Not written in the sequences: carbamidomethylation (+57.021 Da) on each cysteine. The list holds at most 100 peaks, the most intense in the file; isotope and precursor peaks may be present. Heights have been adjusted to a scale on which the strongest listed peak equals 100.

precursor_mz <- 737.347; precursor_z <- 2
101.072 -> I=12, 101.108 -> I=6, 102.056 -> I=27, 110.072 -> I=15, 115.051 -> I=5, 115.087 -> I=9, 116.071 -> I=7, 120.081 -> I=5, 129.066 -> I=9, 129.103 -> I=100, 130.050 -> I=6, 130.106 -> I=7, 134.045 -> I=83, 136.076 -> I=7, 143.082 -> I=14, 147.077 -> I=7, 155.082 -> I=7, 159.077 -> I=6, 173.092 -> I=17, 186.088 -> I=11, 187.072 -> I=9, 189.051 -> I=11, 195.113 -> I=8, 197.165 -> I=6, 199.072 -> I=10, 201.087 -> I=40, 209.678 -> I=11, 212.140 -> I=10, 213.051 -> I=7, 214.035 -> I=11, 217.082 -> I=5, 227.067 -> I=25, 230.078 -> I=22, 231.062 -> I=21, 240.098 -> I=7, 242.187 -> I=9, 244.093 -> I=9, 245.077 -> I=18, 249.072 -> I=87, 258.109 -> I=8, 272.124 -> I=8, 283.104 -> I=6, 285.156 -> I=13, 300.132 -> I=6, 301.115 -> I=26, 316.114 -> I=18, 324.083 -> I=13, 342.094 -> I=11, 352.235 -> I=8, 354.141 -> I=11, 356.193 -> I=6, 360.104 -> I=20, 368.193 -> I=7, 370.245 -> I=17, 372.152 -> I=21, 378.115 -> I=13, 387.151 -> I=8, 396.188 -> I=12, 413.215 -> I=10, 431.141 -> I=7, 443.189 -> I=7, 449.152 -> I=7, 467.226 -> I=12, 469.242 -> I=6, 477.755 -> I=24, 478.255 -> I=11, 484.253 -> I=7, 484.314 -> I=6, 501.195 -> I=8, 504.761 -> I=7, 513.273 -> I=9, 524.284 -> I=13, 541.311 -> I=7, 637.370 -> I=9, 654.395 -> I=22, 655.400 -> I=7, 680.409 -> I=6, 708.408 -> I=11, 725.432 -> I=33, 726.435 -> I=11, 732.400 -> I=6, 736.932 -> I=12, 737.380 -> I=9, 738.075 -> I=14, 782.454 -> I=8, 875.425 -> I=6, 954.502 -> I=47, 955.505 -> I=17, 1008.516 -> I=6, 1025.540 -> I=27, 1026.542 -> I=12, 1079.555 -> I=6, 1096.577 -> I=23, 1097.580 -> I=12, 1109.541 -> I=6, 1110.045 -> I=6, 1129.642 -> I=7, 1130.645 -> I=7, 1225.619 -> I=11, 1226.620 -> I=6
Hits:
1. KLQGNLAGGDAAEDD (prob. 99%)
PTMs: none
Elemental formula: C59H96N18O26
Theoretical neutral mass: 1472.6743 Da
Matched intensity: 69%
Observed mass: 1472.679 Da
Fragment assignments:
249.072	y2
134.045	y1
954.502	b10
201.087	AE internal
725.432	b7
1025.540	b11
102.056	E immonium
301.115	AGGD internal
227.067	ED-H2O internal
477.755	b10 2+
1096.577	b12
230.078	GGD internal
654.395	b6
231.062	y2-H2O
360.104	y3-H2O
316.114	AED internal
245.077	ED internal
370.245	b3
955.505	b10 isotope
173.092	AE-CO internal
143.082	AA internal
524.284	b5-NH3
285.156	GNL internal
378.115	y3
101.072	Q immonium
1026.542	b11 isotope
1097.580	b12 isotope
186.088	QG internal
478.255	b10 2+ isotope
1225.619	b13
726.435	b7 isotope
708.408	b7-NH3
413.215	LQGN internal
244.093	GDA internal
242.187	b2
129.066	AG internal
115.087	AA-CO internal
513.273	b11 2+
637.370	b6-NH3
187.072	DA internal
352.235	b3-H2O
258.109	DAA internal
272.124	AAE internal
782.454	b8
387.151	DAAE internal
655.400	b6 isotope
504.761	b11-NH3 2+
541.311	b5
449.152	y4
431.141	y4-H2O
1079.555	b12-NH3
356.193	GNLA internal
1008.516	b11-NH3
101.108	a1
469.242	b10-NH3 2+
300.132	QGN internal
1226.620	b13 isotope
159.077	DA-CO internal
217.082	ED-CO internal
115.051	GG internal

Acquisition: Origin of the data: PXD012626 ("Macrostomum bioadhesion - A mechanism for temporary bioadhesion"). The sample under study is from Macrostomum lignano. Digestion was done with Lys-N. Instrument = Q Exactive; fragmentation = HCD.